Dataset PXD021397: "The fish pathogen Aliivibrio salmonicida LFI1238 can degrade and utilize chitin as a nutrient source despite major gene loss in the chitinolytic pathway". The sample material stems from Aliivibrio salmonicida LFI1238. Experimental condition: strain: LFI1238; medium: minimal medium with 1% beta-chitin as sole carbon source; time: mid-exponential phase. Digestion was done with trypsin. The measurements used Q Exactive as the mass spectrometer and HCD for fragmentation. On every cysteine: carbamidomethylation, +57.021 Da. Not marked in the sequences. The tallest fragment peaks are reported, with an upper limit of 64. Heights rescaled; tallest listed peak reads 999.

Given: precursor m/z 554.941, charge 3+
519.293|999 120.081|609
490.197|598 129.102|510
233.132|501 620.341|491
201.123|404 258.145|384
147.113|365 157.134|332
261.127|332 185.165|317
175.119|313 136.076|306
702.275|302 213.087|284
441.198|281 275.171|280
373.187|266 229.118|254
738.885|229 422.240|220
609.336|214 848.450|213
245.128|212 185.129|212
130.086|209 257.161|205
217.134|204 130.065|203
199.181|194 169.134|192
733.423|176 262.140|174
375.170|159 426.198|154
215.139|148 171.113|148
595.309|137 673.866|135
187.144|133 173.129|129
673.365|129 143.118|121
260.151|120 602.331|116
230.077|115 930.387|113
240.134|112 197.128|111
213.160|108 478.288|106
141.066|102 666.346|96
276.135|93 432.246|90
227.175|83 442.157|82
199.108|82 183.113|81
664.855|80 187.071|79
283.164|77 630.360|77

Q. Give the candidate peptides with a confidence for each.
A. M(ox)INDPDLDITPFQK
Certainty: firm, 99%

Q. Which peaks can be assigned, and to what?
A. 120.081 -> Imm-F, 129.102 -> y1-H2O, 130.086 -> y1-NH3, 147.113 -> y1, 171.113 -> TP-CO internal, 187.144 -> IT-CO internal, 197.128 -> b2-CH4SO, 199.108 -> TP internal, 201.123 -> DL-CO internal, 213.087 -> DP internal, 215.139 -> IT internal, 217.134 -> PF-CO internal, 229.118 -> DL internal, 230.077 -> ND internal, 233.132 -> a2, 245.128 -> PF internal, 257.161 -> y2-H2O, 258.145 -> y2-NH3, 260.151 -> y4^2, 261.127 -> b2, 275.171 -> y2, 276.135 -> FQ internal, 373.187 -> PFQ internal, 375.170 -> b3, 422.240 -> y3, 426.198 -> b4-CH4SO, 441.198 -> DPDL internal, 442.157 -> NDPD internal, 490.197 -> b4, 519.293 -> y4, 602.331 -> y5-H2O, 620.341 -> y5, 702.275 -> b6, 733.423 -> y6, 848.450 -> y7, 930.387 -> b8

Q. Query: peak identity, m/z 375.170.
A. The ion b3 gives the peak at m/z 375.170; it corresponds to the first 3 residues (MIN), charge 1+.

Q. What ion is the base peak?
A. At m/z 519.293: y4, corresponding to the last 4 residues (PFQK), charge 1+.

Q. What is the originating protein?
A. Exported protein (VSAL_II0821, B6ES89), residues 110 to 123.